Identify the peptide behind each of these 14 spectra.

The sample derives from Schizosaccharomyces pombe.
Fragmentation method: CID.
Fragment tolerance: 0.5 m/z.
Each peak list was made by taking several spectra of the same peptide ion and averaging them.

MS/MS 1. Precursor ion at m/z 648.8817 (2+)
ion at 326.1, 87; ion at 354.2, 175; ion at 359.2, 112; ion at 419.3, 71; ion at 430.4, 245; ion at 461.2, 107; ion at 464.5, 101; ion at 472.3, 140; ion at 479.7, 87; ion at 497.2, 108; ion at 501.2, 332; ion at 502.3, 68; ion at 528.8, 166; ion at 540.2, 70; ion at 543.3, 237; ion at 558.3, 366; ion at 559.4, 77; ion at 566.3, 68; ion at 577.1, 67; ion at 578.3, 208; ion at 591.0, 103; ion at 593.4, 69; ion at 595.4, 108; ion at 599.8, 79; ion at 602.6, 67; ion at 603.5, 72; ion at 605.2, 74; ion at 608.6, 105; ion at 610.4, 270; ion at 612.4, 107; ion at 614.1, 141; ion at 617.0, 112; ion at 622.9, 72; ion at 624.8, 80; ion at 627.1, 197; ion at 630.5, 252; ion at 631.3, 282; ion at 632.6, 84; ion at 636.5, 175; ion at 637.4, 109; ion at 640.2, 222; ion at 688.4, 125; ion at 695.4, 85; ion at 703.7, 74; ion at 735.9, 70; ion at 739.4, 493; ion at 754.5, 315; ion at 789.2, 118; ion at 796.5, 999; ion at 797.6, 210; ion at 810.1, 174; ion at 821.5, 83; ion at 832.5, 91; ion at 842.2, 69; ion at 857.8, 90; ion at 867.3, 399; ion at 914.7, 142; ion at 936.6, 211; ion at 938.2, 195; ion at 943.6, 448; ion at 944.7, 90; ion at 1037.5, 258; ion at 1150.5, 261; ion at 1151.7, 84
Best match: E[Glu->pyro-Glu]EIFGPVLAVIK, 99%
Modifications: cyclisation to pyroglutamate on E1
Order not fixed by the main ion series: P6-V7
Assigned peaks: 326.1 = a3 | 354.2 = b3 | 359.2 = y3 | 430.4 = y4 | 472.3 = y9++ | 501.2 = b4 | 502.3 = b4 13C | 528.8 = y10++ | 540.2 = b5-H2O | 543.3 = y5 | 558.3 = b5 | 559.4 = b5 13C | 593.4 = y11++ | 739.4 = y7 | 754.5 = b7 | 796.5 = y8 | 797.6 = y8 13C | 867.3 = b8 | 943.6 = y9 | 944.7 = y9 13C | 1037.5 = b10 | 1150.5 = b11 | 1151.7 = b11 13C

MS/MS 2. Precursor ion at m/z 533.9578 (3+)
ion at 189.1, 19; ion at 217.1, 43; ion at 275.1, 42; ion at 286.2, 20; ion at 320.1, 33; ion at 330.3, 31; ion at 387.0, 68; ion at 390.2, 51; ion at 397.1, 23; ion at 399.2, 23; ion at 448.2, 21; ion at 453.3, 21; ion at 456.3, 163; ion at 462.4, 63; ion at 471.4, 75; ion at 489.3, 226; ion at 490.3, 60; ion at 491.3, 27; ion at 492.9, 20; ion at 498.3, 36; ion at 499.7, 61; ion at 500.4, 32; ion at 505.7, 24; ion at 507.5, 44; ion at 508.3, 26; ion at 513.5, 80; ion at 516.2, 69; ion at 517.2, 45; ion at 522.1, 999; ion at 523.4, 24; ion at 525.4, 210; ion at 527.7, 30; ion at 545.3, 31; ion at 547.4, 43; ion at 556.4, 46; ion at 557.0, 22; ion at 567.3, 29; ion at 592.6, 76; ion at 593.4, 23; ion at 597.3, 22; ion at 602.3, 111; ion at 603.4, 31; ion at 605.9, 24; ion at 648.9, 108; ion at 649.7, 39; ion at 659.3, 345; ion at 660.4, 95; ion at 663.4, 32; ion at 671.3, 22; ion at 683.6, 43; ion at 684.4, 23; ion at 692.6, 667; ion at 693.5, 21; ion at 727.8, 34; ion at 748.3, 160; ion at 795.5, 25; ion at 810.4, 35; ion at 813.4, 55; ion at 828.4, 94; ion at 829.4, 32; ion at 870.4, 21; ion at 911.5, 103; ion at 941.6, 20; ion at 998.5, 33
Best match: DTSLKPGEIGIVDGAK, 99%
Modifications: none
Order not fixed by the main ion series: D1-T2, L4-K5, P6-E8, G14-K16
Assigned peaks: 189.1 = a2 | 217.1 = b2 | 275.1 = y3 | 390.2 = y4 | 399.2 = b4-H2O | 456.3 = y14-H2O+++ or y14-NH3+++ | 489.3 = y5 | 490.3 = y5 13C | 545.3 = b5 | 556.4 = b11++ | 602.3 = y6 | 603.4 = y6 13C | 605.9 = b12++ | 648.9 = y13++ | 659.3 = y7 | 660.4 = y7 13C | 663.4 = b13++ | 692.6 = y14++ | 810.4 = b8-H2O | 828.4 = b8 | 829.4 = b8 13C | 998.5 = b10

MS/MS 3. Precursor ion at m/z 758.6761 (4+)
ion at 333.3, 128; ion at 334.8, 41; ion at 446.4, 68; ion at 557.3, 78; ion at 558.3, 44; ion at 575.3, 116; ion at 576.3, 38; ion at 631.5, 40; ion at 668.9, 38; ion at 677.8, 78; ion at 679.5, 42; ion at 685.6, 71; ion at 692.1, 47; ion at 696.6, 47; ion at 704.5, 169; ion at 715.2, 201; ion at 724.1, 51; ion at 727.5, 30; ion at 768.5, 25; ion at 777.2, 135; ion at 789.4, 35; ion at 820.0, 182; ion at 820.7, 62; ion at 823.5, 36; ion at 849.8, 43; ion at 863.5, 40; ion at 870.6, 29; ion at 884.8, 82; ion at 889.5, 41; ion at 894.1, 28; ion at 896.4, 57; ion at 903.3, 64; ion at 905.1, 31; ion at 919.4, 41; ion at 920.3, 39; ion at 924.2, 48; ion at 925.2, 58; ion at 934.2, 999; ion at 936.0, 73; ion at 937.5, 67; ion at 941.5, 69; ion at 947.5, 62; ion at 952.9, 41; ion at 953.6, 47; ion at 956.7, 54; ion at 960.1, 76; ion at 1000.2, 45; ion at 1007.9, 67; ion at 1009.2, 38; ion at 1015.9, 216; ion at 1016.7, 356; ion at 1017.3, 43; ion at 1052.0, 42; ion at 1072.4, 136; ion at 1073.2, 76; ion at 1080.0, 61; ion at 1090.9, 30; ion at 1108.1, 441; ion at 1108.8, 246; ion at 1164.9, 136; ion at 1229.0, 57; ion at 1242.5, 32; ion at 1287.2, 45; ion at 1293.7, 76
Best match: FDLDAQVALKPVVHAALEILALEELTGR, 90%
Modifications: none
Order not fixed by the main ion series: F1-V7, A8-I19, L20-A21, G27-R28
Assigned peaks: 333.3 = y3 | 446.4 = y4 | 575.3 = y5 | 576.3 = y5 13C | 704.5 = y6 | 777.2 = b22+++ | 789.4 = b7 | 820.0 = b23+++ | 870.6 = y8-H2O | 934.2 = b26+++ | 1015.9 = b19++ | 1108.1 = b21++ | 1164.9 = b22++

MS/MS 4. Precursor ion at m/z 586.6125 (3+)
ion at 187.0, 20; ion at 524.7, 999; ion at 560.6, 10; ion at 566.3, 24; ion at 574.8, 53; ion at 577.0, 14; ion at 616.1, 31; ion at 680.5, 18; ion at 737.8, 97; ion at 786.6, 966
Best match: DAPDEVEELSIHFEK, 90%
Modifications: none
Order not fixed by the main ion series: D1-A2, D4-E5, E7-K15
Assigned peaks: 187.0 = b2 | 524.7 = y13+++ | 566.3 = y9++ | 616.1 = y10++ | 737.8 = y12++ | 786.6 = y13++

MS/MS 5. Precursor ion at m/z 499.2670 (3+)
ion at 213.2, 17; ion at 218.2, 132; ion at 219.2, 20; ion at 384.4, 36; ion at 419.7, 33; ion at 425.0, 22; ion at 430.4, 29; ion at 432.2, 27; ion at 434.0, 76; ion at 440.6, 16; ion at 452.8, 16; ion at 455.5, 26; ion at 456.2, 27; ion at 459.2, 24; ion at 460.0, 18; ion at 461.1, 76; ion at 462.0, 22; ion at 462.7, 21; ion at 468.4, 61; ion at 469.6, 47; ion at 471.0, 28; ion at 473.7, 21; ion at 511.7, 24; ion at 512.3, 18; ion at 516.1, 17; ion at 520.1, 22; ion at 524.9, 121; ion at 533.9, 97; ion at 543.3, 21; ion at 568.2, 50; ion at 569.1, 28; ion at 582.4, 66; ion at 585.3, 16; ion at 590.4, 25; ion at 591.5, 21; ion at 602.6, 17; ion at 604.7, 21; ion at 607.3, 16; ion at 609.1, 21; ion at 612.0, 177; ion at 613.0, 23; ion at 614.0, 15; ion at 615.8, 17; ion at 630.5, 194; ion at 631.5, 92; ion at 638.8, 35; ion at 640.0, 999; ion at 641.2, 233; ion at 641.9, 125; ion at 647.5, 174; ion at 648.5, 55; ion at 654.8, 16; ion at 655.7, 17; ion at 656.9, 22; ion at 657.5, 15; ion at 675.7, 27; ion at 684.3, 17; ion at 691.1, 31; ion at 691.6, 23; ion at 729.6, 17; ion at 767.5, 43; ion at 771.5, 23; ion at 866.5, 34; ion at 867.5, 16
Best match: DSASIRHVSLPDAK, 99%
Modifications: none
Order not fixed by the main ion series: S4-H7, V8-S9, A13-K14
Assigned peaks: 218.2 = y2 | 384.4 = b7++ | 430.4 = y4 | 524.9 = b10-H2O++ | 533.9 = b10++ | 543.3 = y5 | 582.4 = b11++ | 612.0 = y11++ | 630.5 = y6 or b6 | 640.0 = b12++ | 647.5 = y12++ | 691.1 = y13++ | 767.5 = b7

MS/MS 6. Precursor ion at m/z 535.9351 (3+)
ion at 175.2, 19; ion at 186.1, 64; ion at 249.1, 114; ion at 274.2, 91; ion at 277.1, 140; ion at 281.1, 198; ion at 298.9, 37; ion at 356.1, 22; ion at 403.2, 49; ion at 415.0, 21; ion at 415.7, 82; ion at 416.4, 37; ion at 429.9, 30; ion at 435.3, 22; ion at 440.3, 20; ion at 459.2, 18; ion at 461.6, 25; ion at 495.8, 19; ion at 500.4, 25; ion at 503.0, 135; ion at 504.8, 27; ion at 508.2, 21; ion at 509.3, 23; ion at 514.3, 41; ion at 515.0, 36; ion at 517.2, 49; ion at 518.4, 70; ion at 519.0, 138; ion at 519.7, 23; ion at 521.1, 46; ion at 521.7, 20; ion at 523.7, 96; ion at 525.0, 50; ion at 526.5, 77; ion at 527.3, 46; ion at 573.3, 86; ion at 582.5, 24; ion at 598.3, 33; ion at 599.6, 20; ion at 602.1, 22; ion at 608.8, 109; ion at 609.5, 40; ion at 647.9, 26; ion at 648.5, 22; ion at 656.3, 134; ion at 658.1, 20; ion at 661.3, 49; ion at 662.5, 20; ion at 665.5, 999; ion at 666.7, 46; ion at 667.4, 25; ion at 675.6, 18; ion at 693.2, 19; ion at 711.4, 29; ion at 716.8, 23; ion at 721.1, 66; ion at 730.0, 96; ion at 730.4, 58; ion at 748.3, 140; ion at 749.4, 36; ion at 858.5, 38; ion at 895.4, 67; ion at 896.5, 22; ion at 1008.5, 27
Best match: FELAHLFSEEEVR, 99%
Modifications: none
Order not fixed by the main ion series: none
Assigned peaks: 175.2 = y1 | 249.1 = a2 | 274.2 = y2 | 277.1 = b2 | 403.2 = y3 | 429.9 = b7++ | 504.8 = y8++ | 514.3 = y4-H2O | 573.3 = y9++ | 598.3 = b5 | 608.8 = y10++ | 656.3 = y11-H2O++ | 661.3 = y5 | 665.5 = y11++ | 711.4 = b6 | 730.0 = y12++ | 748.3 = y6 | 749.4 = y6 13C | 858.5 = b7 | 895.4 = y7 | 896.5 = y7 13C | 1008.5 = y8

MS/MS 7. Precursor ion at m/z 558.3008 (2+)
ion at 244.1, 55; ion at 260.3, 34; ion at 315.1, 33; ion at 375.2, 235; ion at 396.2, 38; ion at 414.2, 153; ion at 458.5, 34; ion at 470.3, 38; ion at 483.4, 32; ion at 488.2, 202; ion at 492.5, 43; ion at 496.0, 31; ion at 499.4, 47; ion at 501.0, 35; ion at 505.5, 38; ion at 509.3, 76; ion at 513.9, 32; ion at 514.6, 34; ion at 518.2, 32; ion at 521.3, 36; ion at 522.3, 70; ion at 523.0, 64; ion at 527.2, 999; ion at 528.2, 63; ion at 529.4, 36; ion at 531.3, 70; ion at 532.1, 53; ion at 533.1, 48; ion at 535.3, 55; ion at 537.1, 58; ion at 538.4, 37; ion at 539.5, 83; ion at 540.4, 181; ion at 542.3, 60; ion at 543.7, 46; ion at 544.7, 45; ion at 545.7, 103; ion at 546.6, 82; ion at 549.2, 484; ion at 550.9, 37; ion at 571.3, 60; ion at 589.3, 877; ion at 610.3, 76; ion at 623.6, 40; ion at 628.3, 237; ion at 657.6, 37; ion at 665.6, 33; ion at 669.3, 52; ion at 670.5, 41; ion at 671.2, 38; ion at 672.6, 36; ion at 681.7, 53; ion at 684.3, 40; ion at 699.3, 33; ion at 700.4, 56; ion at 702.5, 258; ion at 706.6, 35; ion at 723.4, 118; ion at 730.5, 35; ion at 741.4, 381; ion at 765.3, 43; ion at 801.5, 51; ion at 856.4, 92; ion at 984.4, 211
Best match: AGGEVLTLDQL, 99%
Modifications: none
Order not fixed by the main ion series: A1-E4
Assigned peaks: 315.1 = b4 | 375.2 = y3 | 396.2 = b5-H2O | 414.2 = b5 | 470.3 = y4-H2O | 488.2 = y4 | 509.3 = b6-H2O | 527.2 = b6 | 528.2 = b6 13C | 549.2 = p-H2O++ | 571.3 = y5-H2O | 589.3 = y5 | 610.3 = b7-H2O | 628.3 = b7 | 684.3 = y6-H2O | 702.5 = y6 | 723.4 = b8-H2O | 741.4 = b8 | 801.5 = y7 | 856.4 = b9 | 984.4 = b10

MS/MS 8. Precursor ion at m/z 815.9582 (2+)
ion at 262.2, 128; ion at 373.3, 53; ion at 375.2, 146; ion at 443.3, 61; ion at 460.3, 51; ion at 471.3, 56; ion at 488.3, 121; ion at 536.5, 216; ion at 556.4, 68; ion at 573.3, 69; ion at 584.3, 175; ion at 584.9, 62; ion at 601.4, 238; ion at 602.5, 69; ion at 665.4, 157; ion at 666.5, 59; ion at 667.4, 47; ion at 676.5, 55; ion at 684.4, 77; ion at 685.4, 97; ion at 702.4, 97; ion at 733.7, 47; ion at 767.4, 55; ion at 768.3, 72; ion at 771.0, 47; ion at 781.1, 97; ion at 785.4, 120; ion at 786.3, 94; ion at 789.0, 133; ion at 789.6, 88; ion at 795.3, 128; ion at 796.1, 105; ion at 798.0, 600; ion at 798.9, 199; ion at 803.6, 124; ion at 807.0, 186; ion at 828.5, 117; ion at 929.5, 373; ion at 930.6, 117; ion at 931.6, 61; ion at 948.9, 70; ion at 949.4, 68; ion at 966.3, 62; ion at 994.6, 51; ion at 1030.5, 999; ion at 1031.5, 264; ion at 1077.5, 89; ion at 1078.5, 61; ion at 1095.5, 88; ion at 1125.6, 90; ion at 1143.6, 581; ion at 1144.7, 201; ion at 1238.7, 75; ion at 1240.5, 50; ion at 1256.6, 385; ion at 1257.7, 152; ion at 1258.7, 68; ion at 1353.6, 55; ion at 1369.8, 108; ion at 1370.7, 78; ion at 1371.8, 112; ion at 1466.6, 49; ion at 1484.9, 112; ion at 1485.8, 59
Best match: FNILLTTYEYILK, 99%
Modifications: none
Order not fixed by the main ion series: F1-N2
Assigned peaks: 262.2 = b2 | 373.3 = y3 | 375.2 = b3 | 460.3 = a4 | 471.3 = b4-NH3 | 488.3 = b4 | 536.5 = y4 | 573.3 = a5 | 584.3 = b5-NH3 | 601.4 = b5 | 602.5 = b5 13C | 665.4 = y5 | 666.5 = y5 13C | 676.5 = y11-H2O++ | 684.4 = b6-H2O | 685.4 = b6-NH3 or y11++ | 702.4 = b6 | 785.4 = b7-H2O | 803.6 = b7 | 807.0 = p-H2O++ | 828.5 = y6 | 929.5 = y7 | 930.6 = y7 13C | 949.4 = b8-NH3 | 1030.5 = y8 | 1031.5 = y8 13C | 1077.5 = b9-H2O | 1095.5 = b9 | 1125.6 = y9-H2O | 1143.6 = y9 | 1144.7 = y9 13C | 1238.7 = y10-H2O | 1240.5 = b10-H2O | 1256.6 = y10 | 1257.7 = y10 13C | 1353.6 = b11-H2O | 1369.8 = y11 | 1370.7 = y11 13C | 1371.8 = b11 | 1484.9 = b12 | 1485.8 = b12 13C

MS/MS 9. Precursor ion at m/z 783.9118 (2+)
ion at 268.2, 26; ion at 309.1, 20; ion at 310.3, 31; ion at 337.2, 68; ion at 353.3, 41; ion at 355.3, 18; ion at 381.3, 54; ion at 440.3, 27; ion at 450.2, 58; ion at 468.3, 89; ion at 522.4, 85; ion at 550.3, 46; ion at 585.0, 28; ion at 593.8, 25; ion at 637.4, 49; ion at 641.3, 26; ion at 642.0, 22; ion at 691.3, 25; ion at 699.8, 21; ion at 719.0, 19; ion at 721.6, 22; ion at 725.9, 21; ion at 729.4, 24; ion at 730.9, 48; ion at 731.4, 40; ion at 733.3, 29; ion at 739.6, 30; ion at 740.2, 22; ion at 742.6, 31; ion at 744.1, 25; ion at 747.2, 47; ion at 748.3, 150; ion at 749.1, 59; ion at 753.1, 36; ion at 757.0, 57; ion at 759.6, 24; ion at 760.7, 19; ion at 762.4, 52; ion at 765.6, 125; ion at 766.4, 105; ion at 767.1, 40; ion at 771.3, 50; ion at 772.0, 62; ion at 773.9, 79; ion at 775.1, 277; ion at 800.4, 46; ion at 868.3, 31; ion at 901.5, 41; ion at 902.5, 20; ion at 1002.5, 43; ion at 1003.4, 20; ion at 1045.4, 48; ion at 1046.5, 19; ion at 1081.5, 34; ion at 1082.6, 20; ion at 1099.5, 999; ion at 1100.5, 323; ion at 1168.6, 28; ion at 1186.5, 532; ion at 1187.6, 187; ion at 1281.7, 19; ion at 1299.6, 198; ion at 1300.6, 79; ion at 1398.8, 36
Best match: APVLSPTTYDTVFR, 99%
Modifications: none
Order not fixed by the main ion series: T11-R14
Assigned peaks: 268.2 = b3 | 353.3 = a4 | 381.3 = b4 | 440.3 = a5 | 450.2 = b5-H2O | 468.3 = b5 | 522.4 = y4 | 550.3 = y9++ | 593.8 = y10++ | 637.4 = y5 | 748.3 = y13++ | 775.1 = p-H2O++ | 800.4 = y6 | 901.5 = y7 | 1002.5 = y8 | 1003.4 = y8 13C | 1045.4 = b10 | 1046.5 = b10 13C | 1081.5 = y9-H2O | 1099.5 = y9 | 1100.5 = y9 13C | 1168.6 = y10-H2O | 1186.5 = y10 | 1187.6 = y10 13C | 1281.7 = y11-H2O | 1299.6 = y11 | 1300.6 = y11 13C | 1398.8 = y12

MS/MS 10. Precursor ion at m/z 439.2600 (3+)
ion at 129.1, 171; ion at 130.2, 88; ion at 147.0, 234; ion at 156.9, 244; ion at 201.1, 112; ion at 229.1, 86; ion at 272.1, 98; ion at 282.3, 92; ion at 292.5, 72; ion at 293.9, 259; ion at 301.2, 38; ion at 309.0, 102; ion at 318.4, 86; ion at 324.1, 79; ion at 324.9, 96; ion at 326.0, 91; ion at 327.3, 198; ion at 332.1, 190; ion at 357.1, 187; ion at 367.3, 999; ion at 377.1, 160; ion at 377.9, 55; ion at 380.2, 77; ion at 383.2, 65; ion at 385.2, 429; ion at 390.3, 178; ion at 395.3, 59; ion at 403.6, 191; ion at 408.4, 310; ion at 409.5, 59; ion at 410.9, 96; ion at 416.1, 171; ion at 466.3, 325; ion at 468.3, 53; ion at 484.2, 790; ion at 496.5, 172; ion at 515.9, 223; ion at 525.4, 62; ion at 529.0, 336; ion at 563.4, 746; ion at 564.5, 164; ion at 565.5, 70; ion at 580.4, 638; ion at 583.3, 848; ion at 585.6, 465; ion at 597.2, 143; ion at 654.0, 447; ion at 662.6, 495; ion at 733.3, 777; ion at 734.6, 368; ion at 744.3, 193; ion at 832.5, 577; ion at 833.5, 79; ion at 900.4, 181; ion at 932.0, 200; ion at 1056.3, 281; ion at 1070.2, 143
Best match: GVDLVVAVM[Oxidation]GVLK, 99%
Modifications: oxidation on M9
Order not fixed by the main ion series: G1-V2, G10-V11
Assigned peaks: 129.1 = a2 or y1-H2O | 147.0 = y1 | 156.9 = b2 | 272.1 = b3 | 282.3 = y5++ | 292.5 = b6++ | 332.1 = y6++ | 357.1 = a4 | 367.3 = y7++ | 377.1 = b8++ | 385.2 = b4 | 416.1 = y4 | 466.3 = y9++ | 484.2 = b5 | 529.0 = b11++ | 563.4 = y5 | 564.5 = y5 13C | 580.4 = y11++ | 583.3 = b6 | 585.6 = b12++ | 733.3 = y7 | 832.5 = y8 | 833.5 = y8 13C | 900.4 = b9

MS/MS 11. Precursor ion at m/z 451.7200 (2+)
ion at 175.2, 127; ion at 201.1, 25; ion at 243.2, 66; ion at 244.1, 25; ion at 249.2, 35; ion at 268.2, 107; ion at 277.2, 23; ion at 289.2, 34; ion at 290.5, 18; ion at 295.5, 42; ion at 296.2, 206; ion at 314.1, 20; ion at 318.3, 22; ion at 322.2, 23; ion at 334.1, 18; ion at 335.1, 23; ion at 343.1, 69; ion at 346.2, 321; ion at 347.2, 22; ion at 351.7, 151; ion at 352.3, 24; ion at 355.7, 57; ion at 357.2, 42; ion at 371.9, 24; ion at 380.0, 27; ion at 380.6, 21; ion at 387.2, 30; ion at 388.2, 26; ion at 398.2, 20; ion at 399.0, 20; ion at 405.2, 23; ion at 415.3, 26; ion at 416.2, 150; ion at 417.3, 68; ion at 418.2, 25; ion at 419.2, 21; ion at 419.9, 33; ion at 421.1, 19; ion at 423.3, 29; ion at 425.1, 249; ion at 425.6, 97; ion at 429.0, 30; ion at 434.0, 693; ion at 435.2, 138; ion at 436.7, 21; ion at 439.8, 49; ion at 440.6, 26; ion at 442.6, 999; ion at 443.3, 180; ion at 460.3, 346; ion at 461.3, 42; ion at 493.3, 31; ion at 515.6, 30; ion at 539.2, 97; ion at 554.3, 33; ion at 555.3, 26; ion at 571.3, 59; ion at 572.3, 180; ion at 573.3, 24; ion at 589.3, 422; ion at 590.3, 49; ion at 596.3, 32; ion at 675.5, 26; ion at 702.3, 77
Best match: EAIENGNR, 99%
Modifications: none
Order not fixed by the main ion series: E1-A2
Assigned peaks: 175.2 = y1 | 201.1 = b2 | 289.2 = y2 | 296.2 = b3-H2O | 346.2 = y3 | 351.7 = y6++ | 415.3 = a4 | 442.6 = p-H2O++ | 460.3 = y4 | 461.3 = y4 13C | 539.2 = b5-H2O | 571.3 = y5-H2O | 572.3 = y5-NH3 | 573.3 = y5-NH3 13C | 589.3 = y5 | 590.3 = y5 13C | 596.3 = b6-H2O | 702.3 = y6

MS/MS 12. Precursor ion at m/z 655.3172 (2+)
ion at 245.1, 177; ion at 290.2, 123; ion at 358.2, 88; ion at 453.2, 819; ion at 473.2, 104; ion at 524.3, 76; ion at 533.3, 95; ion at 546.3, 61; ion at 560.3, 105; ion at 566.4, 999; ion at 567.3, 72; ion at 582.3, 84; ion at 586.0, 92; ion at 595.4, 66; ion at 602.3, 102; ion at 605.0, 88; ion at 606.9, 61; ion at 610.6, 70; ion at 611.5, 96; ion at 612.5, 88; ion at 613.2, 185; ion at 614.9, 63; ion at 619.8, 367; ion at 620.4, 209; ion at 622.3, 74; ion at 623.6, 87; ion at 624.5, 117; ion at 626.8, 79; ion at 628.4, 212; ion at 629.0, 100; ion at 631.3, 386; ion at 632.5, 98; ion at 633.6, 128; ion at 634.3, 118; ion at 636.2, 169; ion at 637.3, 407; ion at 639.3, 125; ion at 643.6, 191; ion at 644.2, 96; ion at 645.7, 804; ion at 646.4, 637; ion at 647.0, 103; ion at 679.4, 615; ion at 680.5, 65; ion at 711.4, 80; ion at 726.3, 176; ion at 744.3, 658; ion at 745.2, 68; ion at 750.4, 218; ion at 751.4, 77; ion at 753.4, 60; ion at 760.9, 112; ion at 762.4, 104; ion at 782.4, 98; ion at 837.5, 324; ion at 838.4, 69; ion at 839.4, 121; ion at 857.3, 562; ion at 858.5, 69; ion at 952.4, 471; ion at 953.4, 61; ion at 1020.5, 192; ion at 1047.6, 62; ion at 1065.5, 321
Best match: DELDSAIIYDR, 99%
Modifications: none
Order not fixed by the main ion series: D1-E2, D10-R11
Assigned peaks: 245.1 = b2 | 290.2 = y2 | 358.2 = b3 | 453.2 = y3 | 473.2 = b4 | 524.3 = y9-H2O++ | 533.3 = y9++ | 560.3 = b5 | 566.4 = y4 | 567.3 = y4 13C | 613.2 = b6-H2O | 631.3 = b6 | 646.4 = p-H2O++ | 679.4 = y5 | 680.5 = y5 13C | 726.3 = b7-H2O | 744.3 = b7 | 745.2 = b7 13C | 750.4 = y6 | 751.4 = y6 13C | 837.5 = y7 | 838.4 = y7 13C | 839.4 = b8-H2O | 857.3 = b8 | 952.4 = y8 | 953.4 = y8 13C | 1020.5 = b9 | 1047.6 = y9-H2O | 1065.5 = y9

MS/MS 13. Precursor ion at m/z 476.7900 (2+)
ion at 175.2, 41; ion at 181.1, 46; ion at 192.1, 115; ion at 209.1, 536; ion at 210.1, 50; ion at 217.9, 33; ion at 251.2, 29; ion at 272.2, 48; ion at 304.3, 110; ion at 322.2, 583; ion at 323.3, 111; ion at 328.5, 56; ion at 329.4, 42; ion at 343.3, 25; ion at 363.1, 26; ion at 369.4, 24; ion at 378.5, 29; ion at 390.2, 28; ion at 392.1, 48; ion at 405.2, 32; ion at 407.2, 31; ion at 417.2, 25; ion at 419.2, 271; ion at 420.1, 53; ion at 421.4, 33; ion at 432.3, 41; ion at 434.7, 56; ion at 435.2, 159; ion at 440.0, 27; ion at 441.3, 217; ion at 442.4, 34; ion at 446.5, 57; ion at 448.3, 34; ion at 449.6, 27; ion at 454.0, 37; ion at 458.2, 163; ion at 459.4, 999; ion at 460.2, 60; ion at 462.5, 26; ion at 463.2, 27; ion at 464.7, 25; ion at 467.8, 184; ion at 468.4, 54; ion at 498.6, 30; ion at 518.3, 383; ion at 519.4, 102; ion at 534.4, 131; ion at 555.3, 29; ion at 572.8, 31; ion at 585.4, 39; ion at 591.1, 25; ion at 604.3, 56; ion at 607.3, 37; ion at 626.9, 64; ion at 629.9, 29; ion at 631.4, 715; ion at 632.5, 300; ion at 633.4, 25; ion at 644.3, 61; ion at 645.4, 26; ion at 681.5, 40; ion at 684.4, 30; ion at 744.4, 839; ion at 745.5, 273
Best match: AHLIVFPR, 99%
Modifications: none
Order not fixed by the main ion series: none
Assigned peaks: 175.2 = y1 | 181.1 = a2 | 192.1 = b2-NH3 | 209.1 = b2 | 272.2 = y2 | 304.3 = b3-H2O | 322.2 = b3 | 417.2 = b4-H2O | 419.2 = y3 | 420.1 = y3 13C | 435.2 = b4 | 441.3 = y7++ | 467.8 = p-H2O++ | 518.3 = y4 | 519.4 = y4 13C | 534.4 = b5 | 631.4 = y5 | 632.5 = y5 13C | 681.5 = b6 | 744.4 = y6 | 745.5 = y6 13C

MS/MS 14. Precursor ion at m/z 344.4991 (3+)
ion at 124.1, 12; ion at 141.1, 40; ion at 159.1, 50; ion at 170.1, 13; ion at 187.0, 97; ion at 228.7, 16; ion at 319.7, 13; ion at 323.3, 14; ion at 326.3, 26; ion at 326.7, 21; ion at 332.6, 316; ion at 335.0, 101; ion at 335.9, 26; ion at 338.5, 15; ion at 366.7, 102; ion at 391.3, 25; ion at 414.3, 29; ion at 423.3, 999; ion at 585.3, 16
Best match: GELM[Oxidation]ETHAK, 99%
Modifications: oxidation on M4
Order not fixed by the main ion series: G1-E2, E5-K9
Assigned peaks: 159.1 = a2 | 187.0 = b2 | 366.7 = y6++ | 414.3 = y7-H2O++ | 423.3 = y7++ | 585.3 = y5